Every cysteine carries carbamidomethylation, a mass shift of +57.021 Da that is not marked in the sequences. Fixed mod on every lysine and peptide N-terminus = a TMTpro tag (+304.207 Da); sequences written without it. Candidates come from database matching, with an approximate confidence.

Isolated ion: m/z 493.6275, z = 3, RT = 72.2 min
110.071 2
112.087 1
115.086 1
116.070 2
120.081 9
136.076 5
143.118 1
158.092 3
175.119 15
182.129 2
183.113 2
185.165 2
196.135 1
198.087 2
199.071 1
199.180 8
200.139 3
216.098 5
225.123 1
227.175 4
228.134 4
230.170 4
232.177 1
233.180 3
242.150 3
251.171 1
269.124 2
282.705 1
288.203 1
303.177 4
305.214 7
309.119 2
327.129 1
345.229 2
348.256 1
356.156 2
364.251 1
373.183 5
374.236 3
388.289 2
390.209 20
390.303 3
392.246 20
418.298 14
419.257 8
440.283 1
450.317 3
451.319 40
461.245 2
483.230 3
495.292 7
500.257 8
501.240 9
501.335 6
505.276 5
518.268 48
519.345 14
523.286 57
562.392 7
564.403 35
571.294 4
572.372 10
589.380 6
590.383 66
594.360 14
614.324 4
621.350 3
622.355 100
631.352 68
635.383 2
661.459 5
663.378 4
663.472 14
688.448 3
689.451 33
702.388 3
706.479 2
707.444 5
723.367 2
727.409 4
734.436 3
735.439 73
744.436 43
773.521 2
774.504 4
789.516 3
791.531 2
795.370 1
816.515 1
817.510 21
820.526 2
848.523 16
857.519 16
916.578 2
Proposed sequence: SMVLLLQSQR (0.99)
Theoretical neutral mass: 1477.8611 Da
Precursor mass error: -0.3 ppm
Matched intensity: 59%
Bond coverage: 9 of 9
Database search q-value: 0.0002
Protein: Teneurin-2 (Tenm2, Q9R1K2)
Position in protein: 1940-1949
Residues the ladder does not order: none
Ions assigned: Imm-R-NH3 (112.087) | y_1-NH3 (158.092) | y_1 (175.119) | int. QS-H2O (198.087) | int. LL-CO (199.180) | int. QS (216.098) | int. LL (227.175) | int. LQ (242.150) | y_2 (303.177) | intact tag (305.214) | a_1 (364.251) | y_3-NH3 (373.183) | y_3 (390.209) | b_1 (392.246) | a_2 (495.292) | y_4-H2O (500.257) | y_4-NH3 (501.240) | b_2-H2O (505.276) | y_4 (518.268) | b_2 (523.286) | a_3 (594.360) | y_5-NH3 (614.324) | b_3 (622.355) | y_5 (631.352) | a_4 (707.444) | y_6-NH3 (727.409) | b_4 (735.439) | y_6 (744.436) | a_5 (820.526) | b_5 (848.523) | y_7 (857.519)

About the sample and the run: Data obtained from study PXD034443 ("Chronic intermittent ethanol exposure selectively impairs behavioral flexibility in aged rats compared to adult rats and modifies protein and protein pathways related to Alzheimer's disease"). Source species: Rattus norvegicus. Proteins were proteolysed with trypsin. The measurements were made on Q Exactive HF.